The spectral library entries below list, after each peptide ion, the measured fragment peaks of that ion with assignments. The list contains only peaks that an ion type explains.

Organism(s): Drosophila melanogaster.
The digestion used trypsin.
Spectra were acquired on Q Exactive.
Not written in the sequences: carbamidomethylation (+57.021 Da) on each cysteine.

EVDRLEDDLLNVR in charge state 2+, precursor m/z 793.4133
175.119 [338][y(1)] 201.123 [127][a(2)]
388.231 [84][y(3)] 613.331 [99][b(5)]
614.397 [876][y(5)] 621.843 [718][y(10)++]
728.887 [249][y(12)++] 729.425 [688][y(6)]
784.408 [999][prec-H2O++] 844.454 [209][y(7)]
857.401 [579][b(7)] 972.423 [736][b(8)]
973.479 [225][y(8)] 1085.490 [154][b(9)]
1086.567 [256][y(9)] 1198.572 [136][b(10)]
1312.630 [177][b(11)] 1411.680 [119][b(12)]
Match confidence: confident

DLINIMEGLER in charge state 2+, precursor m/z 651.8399
102.055 [21][imm E] 104.053 [18][imm M]
175.118 [125][y(1)] 199.180 [55][internal-LI-CO]
200.139 [106][internal-IN-CO] 201.123 [665][a(2)]
211.107 [21][b(2)-H2O] 227.175 [50][internal-LI]
228.134 [255][internal-IN] 229.118 [634][b(2)]
287.135 [16][y(2)-NH3] 304.160 [39][y(2)]
324.191 [27][b(3)-H2O] 341.218 [61][internal-LIN]
342.201 [159][b(3)] 417.247 [17][y(3)]
439.218 [42][b(4)-NH3] 456.243 [158][b(4)]
474.266 [264][y(4)] 541.334 [17][a(5)]
569.327 [62][b(5)] 585.300 [25][y(5)-H2O]
603.308 [267][y(5)] 734.348 [903][y(6)]
847.431 [402][y(7)] 943.469 [19][y(8)-H2O]
944.450 [110][y(8)-NH3] 961.474 [999][y(8)]
1057.531 [45][y(9)-NH3] 1074.558 [224][y(9)]
Match confidence: confident

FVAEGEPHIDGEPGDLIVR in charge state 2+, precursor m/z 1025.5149
175.119 [237][y(1)] 201.124 [55][internal-ID-CO]
219.150 [92][a(2)] 229.117 [68][internal-ID]
235.119 [175][internal-PH] 247.144 [83][b(2)]
318.183 [83][b(3)] 348.203 [51][internal-PHI]
500.351 [318][y(4)] 633.295 [107][b(6)]
649.292 [82][internal-PHIDGE] 709.376 [724][y(13)++]
769.458 [609][y(7)] 802.408 [176][y(15)++]
839.411 [60][a(8)] 866.942 [60][y(16)++]
867.413 [108][b(8)] 902.455 [219][y(17)++]
952.486 [89][a(9)] 955.519 [539][y(9)]
980.493 [81][b(9)] 1016.499 [220][prec-H2O++]
1070.546 [566][y(10)] 1095.520 [86][b(10)]
1183.638 [481][y(11)] 1281.589 [282][b(12)]
1320.713 [73][y(12)] 1417.748 [999][y(13)]
1603.795 [73][y(15)]
Match confidence: confident

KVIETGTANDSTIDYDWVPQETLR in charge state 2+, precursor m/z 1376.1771
323.242 [17][b(3)-H2O] 341.253 [34][b(3)]
389.252 [25][y(3)] 470.298 [28][b(4)]
571.347 [26][b(5)] 628.370 [22][b(6)]
726.380 [28][y(6)-NH3] 729.410 [26][b(7)]
743.403 [999][y(6)] 800.454 [28][b(8)]
842.472 [129][y(7)] 1028.556 [257][y(8)]
1029.534 [130][b(10)] 1116.550 [20][b(11)]
1143.577 [74][y(9)] 1306.638 [148][y(10)]
1330.678 [32][b(13)] 1367.163 [21][prec-H2O++]
1367.677 [137][prec-NH3++] 1421.653 [155][y(11)]
1445.710 [97][b(14)] 1534.745 [31][y(12)]
1635.792 [64][y(13)] 1722.827 [194][y(14)]
1837.859 [70][y(15)] 1909.864 [24][b(17)]
1951.923 [120][y(16)] 1991.911 [64][b(18)-NH3]
2008.950 [220][b(18)] 2022.927 [64][y(17)]
2123.996 [58][y(18)] 2180.997 [83][y(19)]
2282.042 [125][y(20)] 2411.079 [78][y(21)]
Match confidence: confident

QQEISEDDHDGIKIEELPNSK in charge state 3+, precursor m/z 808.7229
202.082 [509][internal-NS] 212.103 [181][internal-PN]
234.144 [202][y(2)] 239.114 [169][b(2)-H2O]
240.098 [667][b(2)-NH3] 257.125 [138][b(2)]
368.155 [125][b(3)-H2O] 369.140 [811][b(3)-NH3]
386.166 [108][b(3)] 428.213 [130][y(4)-NH3]
445.240 [999][y(4)] 454.229 [104][internal-ELPN]
482.223 [114][b(4)-NH3] 558.325 [257][y(5)]
614.354 [137][y(11)++] 618.740 [140][b(11)-H2O++]
687.374 [142][y(6)] 740.393 [268][y(13)++]
797.908 [147][y(14)++] 798.409 [204][y(14)++ isotope]
802.720 [615][prec-H2O+++] 812.334 [104][b(7)-H2O]
816.410 [287][y(7)] 855.422 [162][y(15)++]
919.943 [156][y(16)++] 924.918 [104][b(16)-H2O++]
927.367 [119][b(8)-H2O] 929.493 [386][y(8)]
954.455 [147][y(17)-H2O++] 963.458 [880][y(17)++]
1019.997 [281][y(18)++] 1057.594 [245][y(9)]
1075.518 [149][y(19)-H2O++] 1084.519 [253][y(19)++]
1227.699 [224][y(11)] 1342.714 [122][y(12)]
1350.548 [169][b(12)-NH3]
Match confidence: confident

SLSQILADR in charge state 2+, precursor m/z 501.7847
84.045 [86][imm Q-NH3] 86.097 [999][imm L/I]
101.071 [77][imm Q] 173.128 [874][a(2)]
175.119 [278][y(1)] 201.123 [302][b(2)]
290.144 [28][y(2)] 329.183 [50][internal-LSQ]
349.204 [25][y(6)-H2O++] 361.184 [143][y(3)]
398.208 [33][b(4)-H2O] 474.266 [312][y(4)]
587.352 [327][y(5)] 715.410 [104][y(6)]
802.439 [345][y(7)]
Match confidence: confident